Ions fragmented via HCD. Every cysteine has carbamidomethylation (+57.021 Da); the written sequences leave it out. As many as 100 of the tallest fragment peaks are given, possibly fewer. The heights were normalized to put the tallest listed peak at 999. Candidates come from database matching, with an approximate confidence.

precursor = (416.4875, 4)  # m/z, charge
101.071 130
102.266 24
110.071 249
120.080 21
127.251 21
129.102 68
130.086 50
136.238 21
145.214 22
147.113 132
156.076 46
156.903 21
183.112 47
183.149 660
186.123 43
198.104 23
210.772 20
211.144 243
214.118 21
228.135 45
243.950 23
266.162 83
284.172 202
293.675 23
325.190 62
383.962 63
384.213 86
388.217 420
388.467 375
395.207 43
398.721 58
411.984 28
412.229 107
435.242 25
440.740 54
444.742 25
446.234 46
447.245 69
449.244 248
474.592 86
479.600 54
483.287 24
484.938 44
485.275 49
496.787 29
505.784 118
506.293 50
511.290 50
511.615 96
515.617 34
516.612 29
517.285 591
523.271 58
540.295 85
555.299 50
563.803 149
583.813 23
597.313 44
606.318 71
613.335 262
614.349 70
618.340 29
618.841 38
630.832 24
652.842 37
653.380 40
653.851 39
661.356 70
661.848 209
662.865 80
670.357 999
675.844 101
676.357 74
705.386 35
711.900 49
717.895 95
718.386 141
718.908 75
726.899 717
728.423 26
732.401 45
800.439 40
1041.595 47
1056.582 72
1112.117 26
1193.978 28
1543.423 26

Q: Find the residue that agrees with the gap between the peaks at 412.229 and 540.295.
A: The gap is 128.066, which matches glutamine (Q), residue mass 128.059.

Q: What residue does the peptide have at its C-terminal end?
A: K, that is, lysine.

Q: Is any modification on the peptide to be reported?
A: No modification to report.

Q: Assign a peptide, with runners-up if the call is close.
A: {"LPLNVSRETLQQHK": "confident"}

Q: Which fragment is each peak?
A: 147.113 is y1 +K, 284.172 is y2 +H, 412.229 is y3 +Q, 540.295 is y4 +Q, 653.380 is y5 +L, 563.803 is y9^2+, 613.335 is y10^2+ +V, 670.357 is y11^2+ +N, 447.245 is y11^3+, 726.899 is y12^2+ +L, 484.938 is y12^3+, 517.285 is y13^3+ +P, 388.217 is y13^4+, 211.144 is b2 +LP, 505.784 is b9^2+, 129.102 is y1-H2O, 130.086 is y1-NH3, 266.162 is y2-H2O, 395.207 is y3-NH3, 198.104 is y3-NH3^2+, 523.271 is y4-NH3, 661.356 is y11-H2O^2+, 661.848 is y11-NH3^2+, 717.895 is y12-H2O^2+, 718.386 is y12-NH3^2+, 496.787 is b9-H2O^2+, 183.149 is a2, 411.984 is p-H2O^4+, 186.123 is NV-CO internal, 214.118 is NV internal, 228.135 is LN internal, 325.190 is PLN internal, 511.290 is PLNVS internal, 101.071 is immonium Q, 110.071 is immonium H, 388.467 is y13^4+ isotope, 485.275 is y12^3+ isotope